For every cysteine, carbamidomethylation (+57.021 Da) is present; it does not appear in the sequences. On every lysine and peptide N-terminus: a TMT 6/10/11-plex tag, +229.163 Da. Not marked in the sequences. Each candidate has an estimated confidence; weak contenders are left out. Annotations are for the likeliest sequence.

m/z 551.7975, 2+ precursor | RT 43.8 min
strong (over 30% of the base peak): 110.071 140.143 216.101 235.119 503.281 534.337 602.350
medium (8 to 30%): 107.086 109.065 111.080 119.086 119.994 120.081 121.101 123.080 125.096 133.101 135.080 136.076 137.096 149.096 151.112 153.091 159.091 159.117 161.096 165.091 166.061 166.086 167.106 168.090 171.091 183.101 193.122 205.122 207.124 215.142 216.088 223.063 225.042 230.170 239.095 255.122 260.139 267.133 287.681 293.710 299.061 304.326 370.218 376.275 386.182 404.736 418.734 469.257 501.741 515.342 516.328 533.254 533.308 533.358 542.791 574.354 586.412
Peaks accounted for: y1 at 166.086, y2 at 267.133, b2 at 503.281, b3 at 602.350, b5(2+) at 418.734, b6(2+) at 469.257, y3-H2O at 386.182, a3 at 574.354, precursor-H2O(2+) at 542.791, immonium H at 110.071, immonium F at 120.081, immonium W at 159.091, tag ion at 230.170
Call: SWVPHTF - 0.75

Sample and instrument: Sample origin: Homo sapiens. Sample conditions: material: blood plasma; extract: HILIC-enriched N-glycopeptides, deglycosylated with PNGase F; mixed groups: stage I lung adenocarcinoma and healthy controls. Peptides were generated by digestion with trypsin. Mass spectrometer Q Exactive HF, fragmentation HCD.